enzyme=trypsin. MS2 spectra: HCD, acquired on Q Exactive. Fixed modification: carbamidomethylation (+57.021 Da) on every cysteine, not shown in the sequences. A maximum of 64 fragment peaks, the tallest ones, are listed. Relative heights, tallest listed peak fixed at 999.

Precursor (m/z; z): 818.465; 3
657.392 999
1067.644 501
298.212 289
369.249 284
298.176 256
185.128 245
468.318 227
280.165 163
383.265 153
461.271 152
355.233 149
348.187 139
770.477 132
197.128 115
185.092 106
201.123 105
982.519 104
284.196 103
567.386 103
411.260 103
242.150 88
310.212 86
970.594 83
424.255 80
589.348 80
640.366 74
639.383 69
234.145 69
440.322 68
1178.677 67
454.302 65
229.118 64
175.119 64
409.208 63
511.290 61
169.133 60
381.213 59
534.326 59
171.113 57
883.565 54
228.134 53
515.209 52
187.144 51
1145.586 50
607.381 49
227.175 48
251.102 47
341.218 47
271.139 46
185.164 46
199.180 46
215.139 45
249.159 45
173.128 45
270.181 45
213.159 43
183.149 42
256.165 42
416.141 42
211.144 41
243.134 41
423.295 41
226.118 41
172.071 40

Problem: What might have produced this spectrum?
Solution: AILAVVNGEDYIQPSLIPVLNSK
Match confidence: confident, 99%

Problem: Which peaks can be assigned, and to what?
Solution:
y2+ 234.145
y3+ 348.187
y4+ 461.271
y6+ 657.392
y7+ 770.477
y8+ 883.565
y9+ 970.594
y10+ 1067.644
y10++ 534.326
b2+ 185.128
b3+ 298.212
b4+ 369.249
b5+ 468.318
b6+ 567.386
b10+ 982.519
b11+ 1145.586
y6-H2O+ 639.383
y6-NH3+ 640.366
y11-NH3+ 1178.677
y11-H2O++ 589.348
a5+ 440.322
int(PV-CO) 169.133
int(AV) 171.113
int(NG) 172.071
int(SL-CO) 173.128
int(IP-CO) 183.149
int(PS) 185.092
int(VL-CO) 185.164
int(PV) 197.128
int(IL-CO) 199.180
int(SL) 201.123
int(IP) 211.144
int(VL) 213.159
int(QP) 226.118
int(IL) 227.175
int(LN) 228.134
int(IQ) 242.150
int(AVV) 270.181
int(VNG) 271.139
int(PSL-H2O) 280.165
int(LAV) 284.196
int(PSL) 298.176
int(IPV) 310.212
int(LAVV) 383.265
int(PSLI) 411.260
int(NGED) 416.141
int(LIPV) 423.295
int(PVLN) 424.255
int(PVLNS) 511.290
int(PSLIPV) 607.381

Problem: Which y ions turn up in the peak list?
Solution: y2, y3, y4, y6, y7, y8, y9 and y10.